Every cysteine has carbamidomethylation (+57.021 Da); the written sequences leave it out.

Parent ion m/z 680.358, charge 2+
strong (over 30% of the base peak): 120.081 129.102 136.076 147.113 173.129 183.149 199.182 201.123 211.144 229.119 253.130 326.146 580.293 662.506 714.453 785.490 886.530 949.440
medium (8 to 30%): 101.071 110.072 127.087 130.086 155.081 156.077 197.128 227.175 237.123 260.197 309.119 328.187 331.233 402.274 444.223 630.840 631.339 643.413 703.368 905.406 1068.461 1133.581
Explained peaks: immonium Q at 101.07; y1-H2O at 129.10; y1-NH3 at 130.09; y1 at 147.11; y2 at 260.20; y3 at 331.23; y4 at 402.27; y6 at 643.41; y7 at 714.45; y8 at 785.49; y9 at 886.53
Possible peptides:
1) [Carbamyl]-QGNMTAALQAALK (99%)
Mods: carbamylation on the N-terminus | Elemental formula: C56H98N18O19S | Intensity explained: 25% | Cleavages seen: 8 of 12 | Species: Homo sapiens | Order not fixed by the main ion series: Q1-M4, L8-Q9

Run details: The sample comes from Homo sapiens. Recorded for this sample: fraction: 09. The digest was prepared with trypsin. Fragment ions were generated by HCD.